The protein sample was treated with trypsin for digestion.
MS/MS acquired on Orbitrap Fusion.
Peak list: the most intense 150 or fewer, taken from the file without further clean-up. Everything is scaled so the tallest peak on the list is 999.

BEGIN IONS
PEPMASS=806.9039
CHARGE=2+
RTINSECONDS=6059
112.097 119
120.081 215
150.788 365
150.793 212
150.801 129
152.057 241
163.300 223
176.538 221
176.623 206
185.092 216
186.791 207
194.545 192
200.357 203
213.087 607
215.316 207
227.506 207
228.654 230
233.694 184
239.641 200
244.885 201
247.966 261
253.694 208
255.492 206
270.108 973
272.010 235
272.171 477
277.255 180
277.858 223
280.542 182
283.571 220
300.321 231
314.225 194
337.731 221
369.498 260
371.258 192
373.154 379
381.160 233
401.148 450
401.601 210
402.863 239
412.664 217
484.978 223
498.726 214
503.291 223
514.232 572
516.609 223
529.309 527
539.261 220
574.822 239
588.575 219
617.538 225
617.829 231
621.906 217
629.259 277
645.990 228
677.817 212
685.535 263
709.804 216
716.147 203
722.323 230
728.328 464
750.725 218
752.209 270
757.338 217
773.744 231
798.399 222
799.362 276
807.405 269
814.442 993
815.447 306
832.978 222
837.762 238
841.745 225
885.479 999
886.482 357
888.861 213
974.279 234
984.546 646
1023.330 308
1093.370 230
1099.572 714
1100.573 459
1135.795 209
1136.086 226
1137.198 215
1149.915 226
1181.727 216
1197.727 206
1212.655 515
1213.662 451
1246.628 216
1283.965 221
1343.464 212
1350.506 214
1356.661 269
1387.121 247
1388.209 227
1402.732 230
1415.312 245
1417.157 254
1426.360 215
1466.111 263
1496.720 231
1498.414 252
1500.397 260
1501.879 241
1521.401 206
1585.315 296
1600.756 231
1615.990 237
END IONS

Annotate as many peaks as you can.
272.171 [y2]; 529.309 [y5]; 814.442 [y8]; 885.479 [y9]; 984.546 [y10]; 1099.572 [y11]; 1212.655 [y12]; 213.087 [b2]; 270.108 [b3]; 401.148 [b4]; 514.232 [b5]; 629.259 [b6]; 728.328 [b7]; 799.362 [b8]; 185.092 [a2]; 373.154 [a4]; 815.447 [y8 isotope]; 886.482 [y9 isotope]; 1100.573 [y11 isotope]; 1213.662 [y12 isotope]

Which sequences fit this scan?
DPGMLDVAGLDSAVPR [high]

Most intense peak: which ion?
m/z 885.479 = y9; the last 9 residues (AGLDSAVPR), charge 1+.

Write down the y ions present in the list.
y2, y5, y8, y9, y10, y11 and y12.

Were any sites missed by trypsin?
No missed cleavages.

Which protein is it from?
TROVE domain-containing protein (CHLRE_17g726850v5, A0A2K3CQP7), residues 780 to 795 (not unique: other genes encoding it, 1).